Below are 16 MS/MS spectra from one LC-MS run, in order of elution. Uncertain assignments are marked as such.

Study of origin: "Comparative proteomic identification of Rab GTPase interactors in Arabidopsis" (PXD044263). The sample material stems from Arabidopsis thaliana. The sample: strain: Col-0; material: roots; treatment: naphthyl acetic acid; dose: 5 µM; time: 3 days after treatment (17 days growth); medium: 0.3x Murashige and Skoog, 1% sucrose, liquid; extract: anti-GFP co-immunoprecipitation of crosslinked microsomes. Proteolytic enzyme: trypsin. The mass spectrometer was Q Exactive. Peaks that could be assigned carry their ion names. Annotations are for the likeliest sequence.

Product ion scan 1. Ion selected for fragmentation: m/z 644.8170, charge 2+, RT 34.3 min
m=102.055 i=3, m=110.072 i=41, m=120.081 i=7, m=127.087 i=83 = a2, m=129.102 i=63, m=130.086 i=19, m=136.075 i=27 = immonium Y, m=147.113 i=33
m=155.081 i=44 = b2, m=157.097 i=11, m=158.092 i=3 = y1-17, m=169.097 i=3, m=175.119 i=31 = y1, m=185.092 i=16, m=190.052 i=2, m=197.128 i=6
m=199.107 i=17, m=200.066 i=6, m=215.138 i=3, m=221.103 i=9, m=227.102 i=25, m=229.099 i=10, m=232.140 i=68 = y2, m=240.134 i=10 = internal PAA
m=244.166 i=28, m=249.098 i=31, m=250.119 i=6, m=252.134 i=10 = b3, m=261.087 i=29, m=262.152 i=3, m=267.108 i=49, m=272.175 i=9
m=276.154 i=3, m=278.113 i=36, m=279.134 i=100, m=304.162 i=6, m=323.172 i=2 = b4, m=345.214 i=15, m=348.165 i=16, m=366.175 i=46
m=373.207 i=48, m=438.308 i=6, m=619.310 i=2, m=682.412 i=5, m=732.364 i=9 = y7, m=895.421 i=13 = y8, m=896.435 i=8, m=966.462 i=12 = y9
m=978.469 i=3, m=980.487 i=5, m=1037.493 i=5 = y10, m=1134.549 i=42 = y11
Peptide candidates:
1) GPPAAYVQASN[Deamidated]GR (98%)
Error: -1.0 ppm

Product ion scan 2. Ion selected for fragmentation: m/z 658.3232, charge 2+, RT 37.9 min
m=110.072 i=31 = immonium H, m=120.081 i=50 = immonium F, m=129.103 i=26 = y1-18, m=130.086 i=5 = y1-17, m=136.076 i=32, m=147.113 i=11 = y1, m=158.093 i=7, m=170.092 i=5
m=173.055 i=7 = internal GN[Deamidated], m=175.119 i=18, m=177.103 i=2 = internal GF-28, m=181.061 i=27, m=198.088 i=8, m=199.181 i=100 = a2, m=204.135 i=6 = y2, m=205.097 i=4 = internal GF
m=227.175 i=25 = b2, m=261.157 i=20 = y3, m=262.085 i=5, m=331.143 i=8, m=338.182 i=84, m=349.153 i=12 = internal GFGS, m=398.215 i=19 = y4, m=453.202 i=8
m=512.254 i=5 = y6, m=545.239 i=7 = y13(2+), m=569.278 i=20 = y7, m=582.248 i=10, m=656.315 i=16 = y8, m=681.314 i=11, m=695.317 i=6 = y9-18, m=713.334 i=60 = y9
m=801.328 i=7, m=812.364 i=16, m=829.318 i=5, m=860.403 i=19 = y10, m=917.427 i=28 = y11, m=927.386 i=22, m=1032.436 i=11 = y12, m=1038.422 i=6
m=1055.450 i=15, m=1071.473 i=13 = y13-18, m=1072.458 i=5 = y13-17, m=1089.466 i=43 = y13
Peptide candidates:
1) LLGN[Deamidated]GFGSGGGHGGK (98%)
Error: +0.1 ppm

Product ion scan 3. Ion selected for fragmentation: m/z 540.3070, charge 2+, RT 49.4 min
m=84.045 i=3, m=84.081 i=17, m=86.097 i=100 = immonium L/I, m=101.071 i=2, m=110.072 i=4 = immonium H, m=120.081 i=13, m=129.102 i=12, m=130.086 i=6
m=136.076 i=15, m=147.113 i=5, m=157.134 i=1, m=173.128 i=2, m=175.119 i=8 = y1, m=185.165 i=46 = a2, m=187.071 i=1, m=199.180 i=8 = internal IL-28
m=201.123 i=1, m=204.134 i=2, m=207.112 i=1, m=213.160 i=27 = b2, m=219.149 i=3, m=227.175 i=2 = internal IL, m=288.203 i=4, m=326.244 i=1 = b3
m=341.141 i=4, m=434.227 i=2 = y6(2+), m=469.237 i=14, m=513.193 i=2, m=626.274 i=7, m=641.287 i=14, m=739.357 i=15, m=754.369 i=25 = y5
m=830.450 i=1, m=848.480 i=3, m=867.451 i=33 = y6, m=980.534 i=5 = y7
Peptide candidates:
1) VILNHRD[Carbamidomethyl]R (25%)
2) VILNH[Carbamidomethyl]RDR (20%)
3) none of these (55%)
Localization is not certain.

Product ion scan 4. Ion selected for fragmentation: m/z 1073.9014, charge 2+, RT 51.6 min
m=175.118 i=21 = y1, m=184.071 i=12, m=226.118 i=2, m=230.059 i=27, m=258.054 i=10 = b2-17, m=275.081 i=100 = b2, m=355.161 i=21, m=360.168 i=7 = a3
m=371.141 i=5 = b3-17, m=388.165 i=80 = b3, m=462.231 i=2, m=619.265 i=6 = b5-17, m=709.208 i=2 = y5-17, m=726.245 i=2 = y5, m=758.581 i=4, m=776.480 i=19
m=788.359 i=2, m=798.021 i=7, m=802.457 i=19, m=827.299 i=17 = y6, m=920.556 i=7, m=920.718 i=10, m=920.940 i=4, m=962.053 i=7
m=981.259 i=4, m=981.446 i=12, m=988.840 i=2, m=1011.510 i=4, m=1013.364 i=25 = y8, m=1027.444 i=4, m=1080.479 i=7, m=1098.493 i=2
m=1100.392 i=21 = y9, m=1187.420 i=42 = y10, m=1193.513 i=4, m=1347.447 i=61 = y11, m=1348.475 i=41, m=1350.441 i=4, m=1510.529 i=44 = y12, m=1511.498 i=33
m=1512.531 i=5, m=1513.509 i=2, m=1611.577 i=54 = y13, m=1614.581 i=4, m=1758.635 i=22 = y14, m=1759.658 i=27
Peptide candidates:
1) C[Carbamidomethyl]NLFTYC[Carbamidomethyl]SSGETC[Carbamidomethyl]C[Carbamidomethyl]C[Carbamidomethyl]AR with an M+1 precursor (99%)

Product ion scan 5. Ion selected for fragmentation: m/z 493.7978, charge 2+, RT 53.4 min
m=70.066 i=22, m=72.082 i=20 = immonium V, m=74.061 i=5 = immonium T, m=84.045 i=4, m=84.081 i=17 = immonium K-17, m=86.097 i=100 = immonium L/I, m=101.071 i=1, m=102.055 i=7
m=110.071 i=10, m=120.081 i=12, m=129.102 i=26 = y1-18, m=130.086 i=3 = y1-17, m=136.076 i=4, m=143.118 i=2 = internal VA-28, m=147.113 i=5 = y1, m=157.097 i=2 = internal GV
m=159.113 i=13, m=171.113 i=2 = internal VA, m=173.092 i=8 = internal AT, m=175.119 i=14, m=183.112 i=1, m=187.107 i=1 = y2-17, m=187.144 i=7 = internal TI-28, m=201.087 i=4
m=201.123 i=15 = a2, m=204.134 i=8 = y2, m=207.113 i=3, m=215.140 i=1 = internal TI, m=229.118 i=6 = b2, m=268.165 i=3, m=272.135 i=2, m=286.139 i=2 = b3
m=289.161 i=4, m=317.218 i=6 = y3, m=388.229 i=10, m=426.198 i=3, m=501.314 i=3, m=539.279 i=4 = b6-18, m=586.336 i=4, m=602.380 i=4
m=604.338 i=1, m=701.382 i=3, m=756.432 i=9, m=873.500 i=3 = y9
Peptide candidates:
1) LN[Deamidated]GVATIIGK (95%)
Error: +0.3 ppm

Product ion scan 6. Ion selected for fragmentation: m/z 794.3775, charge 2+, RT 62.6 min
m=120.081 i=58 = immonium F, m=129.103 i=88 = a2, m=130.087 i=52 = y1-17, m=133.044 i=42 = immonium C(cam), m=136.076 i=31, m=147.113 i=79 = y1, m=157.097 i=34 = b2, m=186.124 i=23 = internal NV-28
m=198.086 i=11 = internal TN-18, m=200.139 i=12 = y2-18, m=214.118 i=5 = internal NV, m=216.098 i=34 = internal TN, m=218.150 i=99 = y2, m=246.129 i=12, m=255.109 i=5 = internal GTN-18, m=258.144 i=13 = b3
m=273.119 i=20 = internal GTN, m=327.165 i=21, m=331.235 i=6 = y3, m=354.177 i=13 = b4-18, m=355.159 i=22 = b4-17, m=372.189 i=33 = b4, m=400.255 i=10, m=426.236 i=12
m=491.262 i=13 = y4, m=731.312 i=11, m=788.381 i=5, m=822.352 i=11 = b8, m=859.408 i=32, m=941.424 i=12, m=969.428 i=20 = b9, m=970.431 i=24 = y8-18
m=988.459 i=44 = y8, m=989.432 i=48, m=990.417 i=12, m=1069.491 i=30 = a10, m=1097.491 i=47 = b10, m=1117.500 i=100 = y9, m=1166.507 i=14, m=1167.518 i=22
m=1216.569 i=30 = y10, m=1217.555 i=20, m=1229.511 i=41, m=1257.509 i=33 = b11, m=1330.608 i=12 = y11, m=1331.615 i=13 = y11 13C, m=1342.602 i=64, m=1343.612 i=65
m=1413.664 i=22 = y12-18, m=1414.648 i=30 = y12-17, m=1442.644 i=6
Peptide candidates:
1) VGTNVEEAFQC[Carbamidomethyl]IAK with a sodium ion in place of a proton (+21.982 Da); the site is not settled (90%)
Protein match: Ras-related protein RABG3f (RABG3F, Q9LS94)
Organism: Arabidopsis thaliana

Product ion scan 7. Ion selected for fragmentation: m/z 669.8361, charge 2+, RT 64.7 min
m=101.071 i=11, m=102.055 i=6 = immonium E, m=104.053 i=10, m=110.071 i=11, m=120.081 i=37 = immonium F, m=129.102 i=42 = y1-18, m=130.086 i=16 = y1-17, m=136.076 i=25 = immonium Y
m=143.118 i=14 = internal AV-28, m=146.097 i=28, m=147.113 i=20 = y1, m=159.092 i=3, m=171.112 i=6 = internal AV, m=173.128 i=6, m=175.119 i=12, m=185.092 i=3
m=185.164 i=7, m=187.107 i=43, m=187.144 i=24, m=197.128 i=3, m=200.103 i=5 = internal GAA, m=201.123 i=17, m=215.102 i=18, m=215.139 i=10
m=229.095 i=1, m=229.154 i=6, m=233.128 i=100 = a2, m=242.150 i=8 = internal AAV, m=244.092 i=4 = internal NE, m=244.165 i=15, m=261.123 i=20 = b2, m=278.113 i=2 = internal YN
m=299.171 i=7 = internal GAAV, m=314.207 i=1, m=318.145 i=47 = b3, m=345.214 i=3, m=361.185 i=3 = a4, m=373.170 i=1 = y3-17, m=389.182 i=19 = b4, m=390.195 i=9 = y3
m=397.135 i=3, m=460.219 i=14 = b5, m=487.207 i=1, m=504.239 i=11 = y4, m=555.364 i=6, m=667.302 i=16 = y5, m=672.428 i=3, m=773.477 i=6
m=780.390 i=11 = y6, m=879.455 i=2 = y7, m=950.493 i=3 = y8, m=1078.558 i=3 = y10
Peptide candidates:
1) [Delta:H(2)C(2)]-SFGAAVIYNNEK (90%)
Error: -2.9 ppm

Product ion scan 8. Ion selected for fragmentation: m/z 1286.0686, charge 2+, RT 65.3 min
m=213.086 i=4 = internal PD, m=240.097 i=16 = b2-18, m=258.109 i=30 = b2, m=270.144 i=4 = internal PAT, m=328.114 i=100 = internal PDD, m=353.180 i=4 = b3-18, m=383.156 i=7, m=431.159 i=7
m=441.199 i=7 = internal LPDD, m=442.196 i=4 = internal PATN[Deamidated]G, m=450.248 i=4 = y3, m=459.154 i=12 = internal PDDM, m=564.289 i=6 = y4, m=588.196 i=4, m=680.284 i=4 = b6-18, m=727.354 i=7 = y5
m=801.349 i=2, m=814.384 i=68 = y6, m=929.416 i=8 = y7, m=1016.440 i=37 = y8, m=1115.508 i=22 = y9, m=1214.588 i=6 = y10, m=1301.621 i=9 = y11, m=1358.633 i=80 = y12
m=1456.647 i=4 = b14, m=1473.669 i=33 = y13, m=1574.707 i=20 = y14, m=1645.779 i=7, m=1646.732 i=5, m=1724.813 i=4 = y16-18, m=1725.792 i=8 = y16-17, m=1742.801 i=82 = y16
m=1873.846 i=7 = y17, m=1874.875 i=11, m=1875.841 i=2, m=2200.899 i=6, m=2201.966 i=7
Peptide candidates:
1) EQLPDDMPATN[Deamidated]GSVVSDSYNFQR (99%)
Error: -0.2 ppm

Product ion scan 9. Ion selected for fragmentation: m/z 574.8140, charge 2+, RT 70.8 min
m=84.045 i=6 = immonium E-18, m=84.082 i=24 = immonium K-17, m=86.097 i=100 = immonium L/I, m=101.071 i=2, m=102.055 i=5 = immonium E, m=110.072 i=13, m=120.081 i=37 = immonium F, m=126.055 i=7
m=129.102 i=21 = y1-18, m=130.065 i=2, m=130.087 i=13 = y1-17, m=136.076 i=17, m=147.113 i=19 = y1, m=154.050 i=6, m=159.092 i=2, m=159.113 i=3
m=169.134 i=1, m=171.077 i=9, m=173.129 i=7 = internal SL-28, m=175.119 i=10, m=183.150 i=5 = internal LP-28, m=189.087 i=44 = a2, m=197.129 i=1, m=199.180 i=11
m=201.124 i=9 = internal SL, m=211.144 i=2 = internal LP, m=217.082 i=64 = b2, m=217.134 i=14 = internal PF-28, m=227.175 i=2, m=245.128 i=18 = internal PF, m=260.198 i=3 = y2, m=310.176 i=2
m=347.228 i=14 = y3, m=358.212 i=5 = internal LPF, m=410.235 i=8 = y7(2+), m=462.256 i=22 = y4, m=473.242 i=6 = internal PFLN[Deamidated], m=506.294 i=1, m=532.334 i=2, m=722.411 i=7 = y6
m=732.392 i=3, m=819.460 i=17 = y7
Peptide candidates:
1) SELPFLN[Deamidated]SLK (99%)
Error: +0.8 ppm

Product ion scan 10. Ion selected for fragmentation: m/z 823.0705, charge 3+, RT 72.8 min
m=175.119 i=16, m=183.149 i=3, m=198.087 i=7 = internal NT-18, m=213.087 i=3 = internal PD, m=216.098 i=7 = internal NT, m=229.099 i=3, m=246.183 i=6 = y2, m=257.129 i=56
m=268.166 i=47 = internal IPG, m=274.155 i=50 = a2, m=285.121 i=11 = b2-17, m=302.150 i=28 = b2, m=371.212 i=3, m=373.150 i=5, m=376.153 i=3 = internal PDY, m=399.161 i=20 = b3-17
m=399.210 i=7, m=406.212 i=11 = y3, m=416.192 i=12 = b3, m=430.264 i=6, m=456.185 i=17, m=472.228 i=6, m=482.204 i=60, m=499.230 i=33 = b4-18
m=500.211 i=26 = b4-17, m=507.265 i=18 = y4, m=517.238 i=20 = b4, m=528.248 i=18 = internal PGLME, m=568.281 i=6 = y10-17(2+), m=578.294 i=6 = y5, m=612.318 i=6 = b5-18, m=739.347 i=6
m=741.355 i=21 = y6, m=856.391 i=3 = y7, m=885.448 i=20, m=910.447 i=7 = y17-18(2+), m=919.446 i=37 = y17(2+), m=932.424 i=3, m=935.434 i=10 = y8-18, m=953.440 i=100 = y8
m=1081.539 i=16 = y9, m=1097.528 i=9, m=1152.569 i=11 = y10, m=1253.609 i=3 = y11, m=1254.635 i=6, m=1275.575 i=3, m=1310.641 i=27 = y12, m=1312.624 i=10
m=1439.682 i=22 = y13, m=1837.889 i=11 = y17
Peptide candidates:
1) [Delta:H(2)C(2)]-QFNTIPGLMEGTAKPDYATC[Carbamidomethyl]VK (85%)
2) none of these (15%)
Error: -1.1 ppm

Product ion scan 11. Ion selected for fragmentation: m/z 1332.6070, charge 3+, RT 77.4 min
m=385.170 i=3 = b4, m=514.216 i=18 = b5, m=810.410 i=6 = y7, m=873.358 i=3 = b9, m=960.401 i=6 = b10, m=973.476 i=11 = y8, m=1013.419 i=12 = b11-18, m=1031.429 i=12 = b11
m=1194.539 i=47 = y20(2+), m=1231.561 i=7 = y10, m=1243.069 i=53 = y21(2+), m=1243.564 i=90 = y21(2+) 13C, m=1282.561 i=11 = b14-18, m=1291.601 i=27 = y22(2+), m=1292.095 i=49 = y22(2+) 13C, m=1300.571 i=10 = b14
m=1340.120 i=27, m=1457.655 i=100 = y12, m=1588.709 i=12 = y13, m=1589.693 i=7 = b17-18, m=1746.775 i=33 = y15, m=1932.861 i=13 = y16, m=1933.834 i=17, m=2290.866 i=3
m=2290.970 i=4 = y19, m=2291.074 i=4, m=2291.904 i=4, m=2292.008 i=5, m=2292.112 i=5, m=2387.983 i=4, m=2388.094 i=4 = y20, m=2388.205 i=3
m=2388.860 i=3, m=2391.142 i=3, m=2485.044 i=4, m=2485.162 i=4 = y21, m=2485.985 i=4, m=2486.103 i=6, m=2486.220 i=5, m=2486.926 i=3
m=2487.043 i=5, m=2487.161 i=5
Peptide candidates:
1) PSEAESSANSAPATP[Oxidation]PPPPNFWGTMPEEEYYTSQGVR with an M+1 precursor (80%)
2) PSEAESSANSAPATPP[Oxidation]PPPNFWGTMPEEEYYTSQGVR with an M+1 precursor (5%)
3) none of these (15%)
Localization is not certain.
Protein match: Caffeoylshikimate esterase (CSE, Q9C942)
Organism: Arabidopsis thaliana

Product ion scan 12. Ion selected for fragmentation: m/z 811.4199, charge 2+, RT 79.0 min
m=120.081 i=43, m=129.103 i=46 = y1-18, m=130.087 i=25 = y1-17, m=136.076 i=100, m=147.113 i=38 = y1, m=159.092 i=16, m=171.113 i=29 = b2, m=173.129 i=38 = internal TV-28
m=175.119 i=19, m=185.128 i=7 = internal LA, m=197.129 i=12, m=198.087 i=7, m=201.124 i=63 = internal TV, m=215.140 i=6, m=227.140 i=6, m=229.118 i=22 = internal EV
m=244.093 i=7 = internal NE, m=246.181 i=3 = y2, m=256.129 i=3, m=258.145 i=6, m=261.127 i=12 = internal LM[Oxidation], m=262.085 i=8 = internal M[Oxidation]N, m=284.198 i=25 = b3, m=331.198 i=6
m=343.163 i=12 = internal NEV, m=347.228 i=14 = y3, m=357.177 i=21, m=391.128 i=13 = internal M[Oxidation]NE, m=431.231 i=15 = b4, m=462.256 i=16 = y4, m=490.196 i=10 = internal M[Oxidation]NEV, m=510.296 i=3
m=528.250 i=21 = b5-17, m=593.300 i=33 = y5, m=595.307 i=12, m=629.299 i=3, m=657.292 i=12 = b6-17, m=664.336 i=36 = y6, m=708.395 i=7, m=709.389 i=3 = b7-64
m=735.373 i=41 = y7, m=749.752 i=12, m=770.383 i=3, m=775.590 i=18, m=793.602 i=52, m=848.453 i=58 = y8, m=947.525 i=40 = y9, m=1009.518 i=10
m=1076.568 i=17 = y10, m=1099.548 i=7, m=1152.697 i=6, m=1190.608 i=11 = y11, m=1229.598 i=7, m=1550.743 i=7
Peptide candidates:
1) IGLM[Oxidation]NEVLAAMDTVK with an M+1 precursor (99%)

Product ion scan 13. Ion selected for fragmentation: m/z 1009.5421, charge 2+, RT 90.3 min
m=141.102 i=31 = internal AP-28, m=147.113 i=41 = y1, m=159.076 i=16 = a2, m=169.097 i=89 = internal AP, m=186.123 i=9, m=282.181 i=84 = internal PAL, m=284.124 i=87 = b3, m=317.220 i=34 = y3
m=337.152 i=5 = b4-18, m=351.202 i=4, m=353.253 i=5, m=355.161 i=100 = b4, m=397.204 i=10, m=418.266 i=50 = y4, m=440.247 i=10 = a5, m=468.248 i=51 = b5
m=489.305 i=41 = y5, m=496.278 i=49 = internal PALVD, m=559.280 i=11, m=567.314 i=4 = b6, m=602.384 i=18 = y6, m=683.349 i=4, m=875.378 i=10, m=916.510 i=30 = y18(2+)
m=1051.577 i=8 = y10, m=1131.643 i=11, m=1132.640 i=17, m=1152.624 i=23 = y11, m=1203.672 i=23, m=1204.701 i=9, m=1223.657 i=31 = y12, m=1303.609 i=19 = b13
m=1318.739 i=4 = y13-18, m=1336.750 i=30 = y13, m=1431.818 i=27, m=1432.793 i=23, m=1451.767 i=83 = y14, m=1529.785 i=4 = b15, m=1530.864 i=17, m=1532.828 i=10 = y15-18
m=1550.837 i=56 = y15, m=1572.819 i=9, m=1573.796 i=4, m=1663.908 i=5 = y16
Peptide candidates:
1) DAPALVDLATGQEILATGIK with a sodium ion in place of a proton (+21.982 Da) (unlocalised) (90%)

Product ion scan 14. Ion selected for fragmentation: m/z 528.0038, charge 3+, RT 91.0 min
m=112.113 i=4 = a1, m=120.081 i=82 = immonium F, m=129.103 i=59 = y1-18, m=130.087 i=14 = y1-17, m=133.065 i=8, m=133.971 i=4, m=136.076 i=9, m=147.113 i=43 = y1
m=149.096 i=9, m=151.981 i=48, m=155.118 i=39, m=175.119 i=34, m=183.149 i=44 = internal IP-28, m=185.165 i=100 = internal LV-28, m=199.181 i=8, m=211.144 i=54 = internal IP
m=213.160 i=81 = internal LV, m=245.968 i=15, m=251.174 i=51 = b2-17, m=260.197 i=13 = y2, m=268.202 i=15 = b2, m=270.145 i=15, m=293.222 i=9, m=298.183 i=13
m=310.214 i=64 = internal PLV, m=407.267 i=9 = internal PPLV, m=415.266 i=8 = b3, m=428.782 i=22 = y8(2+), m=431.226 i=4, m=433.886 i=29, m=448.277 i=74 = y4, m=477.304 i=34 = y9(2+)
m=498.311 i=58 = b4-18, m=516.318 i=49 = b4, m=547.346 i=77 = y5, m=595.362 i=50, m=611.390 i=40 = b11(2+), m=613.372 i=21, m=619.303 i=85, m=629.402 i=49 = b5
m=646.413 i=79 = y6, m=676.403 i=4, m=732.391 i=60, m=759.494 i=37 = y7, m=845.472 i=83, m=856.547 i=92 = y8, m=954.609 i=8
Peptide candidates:
1) [Delta:H(2)C(2)]-LKFTIPPLVVSTLK (85%)
2) none of these (15%)
Error: -0.6 ppm

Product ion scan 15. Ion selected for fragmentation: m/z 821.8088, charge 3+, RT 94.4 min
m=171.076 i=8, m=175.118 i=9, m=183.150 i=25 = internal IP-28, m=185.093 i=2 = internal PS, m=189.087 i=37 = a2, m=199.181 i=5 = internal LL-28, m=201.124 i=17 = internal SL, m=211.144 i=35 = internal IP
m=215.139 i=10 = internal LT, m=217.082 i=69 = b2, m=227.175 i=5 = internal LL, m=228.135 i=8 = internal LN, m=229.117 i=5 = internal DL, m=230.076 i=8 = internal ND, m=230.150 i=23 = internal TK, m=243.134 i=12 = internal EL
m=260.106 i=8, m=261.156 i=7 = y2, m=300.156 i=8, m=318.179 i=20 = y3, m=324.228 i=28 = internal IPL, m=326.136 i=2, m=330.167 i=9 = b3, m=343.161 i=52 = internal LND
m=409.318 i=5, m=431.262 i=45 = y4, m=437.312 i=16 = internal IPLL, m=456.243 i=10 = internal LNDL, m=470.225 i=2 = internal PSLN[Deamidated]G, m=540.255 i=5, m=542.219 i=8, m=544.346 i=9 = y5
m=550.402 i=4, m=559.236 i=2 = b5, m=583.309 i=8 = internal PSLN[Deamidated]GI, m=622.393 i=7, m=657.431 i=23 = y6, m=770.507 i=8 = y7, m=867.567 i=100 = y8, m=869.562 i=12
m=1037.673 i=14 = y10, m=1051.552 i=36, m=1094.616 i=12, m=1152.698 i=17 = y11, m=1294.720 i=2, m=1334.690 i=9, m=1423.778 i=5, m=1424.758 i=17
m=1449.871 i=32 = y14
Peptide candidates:
1) SELNDLLTKPSLN[Deamidated]GIPLLILGNK (90%)
Error: +2.0 ppm

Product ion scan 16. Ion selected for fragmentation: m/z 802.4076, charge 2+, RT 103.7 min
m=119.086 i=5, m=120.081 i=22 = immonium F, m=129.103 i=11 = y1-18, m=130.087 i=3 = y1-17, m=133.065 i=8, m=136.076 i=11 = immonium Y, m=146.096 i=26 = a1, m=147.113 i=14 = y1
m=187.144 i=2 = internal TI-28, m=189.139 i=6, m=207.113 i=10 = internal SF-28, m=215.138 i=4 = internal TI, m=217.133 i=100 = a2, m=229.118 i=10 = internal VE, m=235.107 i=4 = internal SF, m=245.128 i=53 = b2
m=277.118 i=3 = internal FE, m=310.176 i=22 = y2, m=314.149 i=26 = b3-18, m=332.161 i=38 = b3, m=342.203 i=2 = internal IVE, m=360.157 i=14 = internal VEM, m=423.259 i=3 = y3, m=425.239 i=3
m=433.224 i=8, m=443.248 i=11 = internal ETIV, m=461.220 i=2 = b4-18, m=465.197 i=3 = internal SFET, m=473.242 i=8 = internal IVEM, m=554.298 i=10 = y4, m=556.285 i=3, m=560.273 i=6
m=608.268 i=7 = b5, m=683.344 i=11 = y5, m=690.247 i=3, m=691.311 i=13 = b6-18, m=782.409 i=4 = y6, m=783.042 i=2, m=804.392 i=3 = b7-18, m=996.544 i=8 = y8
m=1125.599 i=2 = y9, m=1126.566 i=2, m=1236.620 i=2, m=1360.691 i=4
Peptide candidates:
1) [Delta:H(2)C(2)]-FASFETIVEMIYK (90%)
Error: +0.2 ppm
Protein match: Mitochondrial phosphate carrier protein 3, mitochondrial (MPT3, Q9FMU6)
Organism: Arabidopsis thaliana